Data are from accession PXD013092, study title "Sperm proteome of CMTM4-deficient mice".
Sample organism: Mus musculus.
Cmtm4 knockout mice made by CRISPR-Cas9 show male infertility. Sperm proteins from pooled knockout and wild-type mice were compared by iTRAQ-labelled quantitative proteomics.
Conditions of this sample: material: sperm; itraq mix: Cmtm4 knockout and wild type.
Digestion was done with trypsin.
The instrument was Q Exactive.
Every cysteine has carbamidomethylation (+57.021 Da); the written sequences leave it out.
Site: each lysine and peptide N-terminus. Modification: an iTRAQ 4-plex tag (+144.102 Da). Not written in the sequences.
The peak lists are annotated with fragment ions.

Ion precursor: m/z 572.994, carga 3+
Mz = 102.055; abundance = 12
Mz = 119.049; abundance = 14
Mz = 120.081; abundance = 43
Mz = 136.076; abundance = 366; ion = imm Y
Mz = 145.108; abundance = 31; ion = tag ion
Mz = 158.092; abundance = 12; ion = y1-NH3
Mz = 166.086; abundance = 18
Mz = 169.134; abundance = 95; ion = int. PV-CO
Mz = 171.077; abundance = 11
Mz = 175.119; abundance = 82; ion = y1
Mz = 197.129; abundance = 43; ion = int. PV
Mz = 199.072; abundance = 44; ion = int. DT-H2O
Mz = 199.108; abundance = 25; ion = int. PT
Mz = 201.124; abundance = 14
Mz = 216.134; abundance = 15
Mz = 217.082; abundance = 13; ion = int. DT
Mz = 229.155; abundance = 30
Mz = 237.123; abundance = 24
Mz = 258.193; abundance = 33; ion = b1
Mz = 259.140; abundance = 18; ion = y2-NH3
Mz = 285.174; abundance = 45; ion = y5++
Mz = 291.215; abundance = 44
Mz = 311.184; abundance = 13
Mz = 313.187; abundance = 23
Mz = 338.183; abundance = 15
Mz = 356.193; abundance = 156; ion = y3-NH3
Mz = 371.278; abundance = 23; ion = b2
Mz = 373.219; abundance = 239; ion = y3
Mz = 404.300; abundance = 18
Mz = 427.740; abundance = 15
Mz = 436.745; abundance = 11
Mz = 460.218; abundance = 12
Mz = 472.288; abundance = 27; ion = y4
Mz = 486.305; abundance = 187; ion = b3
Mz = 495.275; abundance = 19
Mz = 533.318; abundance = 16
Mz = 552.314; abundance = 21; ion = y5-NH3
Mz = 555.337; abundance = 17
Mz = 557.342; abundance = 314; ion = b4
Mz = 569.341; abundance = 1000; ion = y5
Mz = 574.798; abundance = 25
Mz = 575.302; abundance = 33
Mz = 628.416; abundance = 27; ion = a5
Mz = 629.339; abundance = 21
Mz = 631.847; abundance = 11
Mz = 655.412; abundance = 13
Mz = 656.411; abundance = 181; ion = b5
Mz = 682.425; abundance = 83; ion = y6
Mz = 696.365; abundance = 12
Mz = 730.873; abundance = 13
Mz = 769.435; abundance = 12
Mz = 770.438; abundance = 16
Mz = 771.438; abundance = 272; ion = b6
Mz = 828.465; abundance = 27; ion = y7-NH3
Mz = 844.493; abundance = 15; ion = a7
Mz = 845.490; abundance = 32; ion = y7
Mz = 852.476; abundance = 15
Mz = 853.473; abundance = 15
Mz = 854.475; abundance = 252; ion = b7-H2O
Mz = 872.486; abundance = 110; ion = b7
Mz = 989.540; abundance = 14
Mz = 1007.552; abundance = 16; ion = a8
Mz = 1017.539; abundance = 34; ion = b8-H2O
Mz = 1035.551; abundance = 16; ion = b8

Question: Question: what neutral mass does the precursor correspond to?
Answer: A neutral mass of 1715.960 Da follows from (m/z − 1.00728) × 3.

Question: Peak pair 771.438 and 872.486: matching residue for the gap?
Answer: The peaks are 101.048 apart, matching threonine (T) with residue mass 101.048.

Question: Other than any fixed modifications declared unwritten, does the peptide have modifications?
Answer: No.

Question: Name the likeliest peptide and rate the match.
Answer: {"LLDAVDTYIPVPTR": "firm, 99%"}

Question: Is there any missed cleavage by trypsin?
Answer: None present.

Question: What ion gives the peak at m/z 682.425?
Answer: The signal at m/z 682.425 is annotated y6: the last 6 residues (IPVPTR), charge 1+.

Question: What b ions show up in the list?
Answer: b1, b2, b3, b4, b5, b6, b7 and b8.

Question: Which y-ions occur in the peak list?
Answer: y1, y3, y4, y5, y6 and y7.